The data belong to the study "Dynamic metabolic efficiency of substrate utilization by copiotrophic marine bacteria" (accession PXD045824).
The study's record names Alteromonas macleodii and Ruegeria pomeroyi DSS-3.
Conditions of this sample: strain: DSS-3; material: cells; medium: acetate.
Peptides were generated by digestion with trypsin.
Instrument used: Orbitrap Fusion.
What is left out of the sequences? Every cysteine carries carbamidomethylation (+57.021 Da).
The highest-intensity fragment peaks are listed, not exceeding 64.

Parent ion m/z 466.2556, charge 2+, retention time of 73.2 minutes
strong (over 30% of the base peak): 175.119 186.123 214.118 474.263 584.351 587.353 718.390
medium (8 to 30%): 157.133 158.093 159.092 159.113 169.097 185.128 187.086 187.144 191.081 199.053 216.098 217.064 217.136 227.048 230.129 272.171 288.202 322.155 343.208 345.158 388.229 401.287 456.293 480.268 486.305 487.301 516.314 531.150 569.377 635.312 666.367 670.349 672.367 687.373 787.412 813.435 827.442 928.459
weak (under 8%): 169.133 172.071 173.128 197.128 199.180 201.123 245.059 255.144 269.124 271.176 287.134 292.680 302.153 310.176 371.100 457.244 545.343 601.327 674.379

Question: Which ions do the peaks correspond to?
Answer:
175.119	y1 +R
474.263	y4 +GLE
587.353	y5 +L
718.390	y6 +M
214.118	b2 +NV
345.158	b3 +M
158.093	y1-17
287.134	y2-17
186.123	a2
457.244	p-18^2
302.153	int. MLG

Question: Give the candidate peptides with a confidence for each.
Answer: NVMLGLER, probability 99%